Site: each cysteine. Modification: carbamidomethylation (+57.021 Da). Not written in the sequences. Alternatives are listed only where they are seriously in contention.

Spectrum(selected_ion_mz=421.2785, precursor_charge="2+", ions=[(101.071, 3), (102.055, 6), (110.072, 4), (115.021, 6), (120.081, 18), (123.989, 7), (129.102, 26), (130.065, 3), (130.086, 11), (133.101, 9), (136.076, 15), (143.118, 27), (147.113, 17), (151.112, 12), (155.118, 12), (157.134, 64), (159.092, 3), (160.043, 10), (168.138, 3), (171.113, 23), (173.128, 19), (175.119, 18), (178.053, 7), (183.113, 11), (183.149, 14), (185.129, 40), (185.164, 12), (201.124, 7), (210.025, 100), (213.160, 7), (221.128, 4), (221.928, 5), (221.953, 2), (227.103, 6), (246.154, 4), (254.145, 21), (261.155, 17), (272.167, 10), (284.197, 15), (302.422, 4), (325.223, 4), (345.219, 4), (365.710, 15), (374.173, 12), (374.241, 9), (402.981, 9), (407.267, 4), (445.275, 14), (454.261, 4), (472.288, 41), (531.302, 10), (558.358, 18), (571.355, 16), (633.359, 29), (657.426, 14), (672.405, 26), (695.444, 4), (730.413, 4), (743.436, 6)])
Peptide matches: {"ALVIALNK": "firm"}
Elemental formula: C39H72N10O10
Mass error: -1.0 ppm
Share of listed intensity explained: 29%
Backbone bonds with an ion: 6 of 7
Observed mass: 840.542 Da
Explained peaks:
* 129.102 = y1-H2O
* 130.086 = y1-NH3
* 147.113 = y1
* 157.134 = a2
* 185.129 = b2
* 261.155 = y2
* 284.197 = b3
* 374.241 = y3
* 445.275 = y4
* 558.358 = y5
* 657.426 = y6
* 695.444 = b7

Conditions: Proteins were proteolysed with trypsin. MS/MS acquired on Orbitrap Fusion. Charge deconvolution was applied to those fragments whose charge was readable.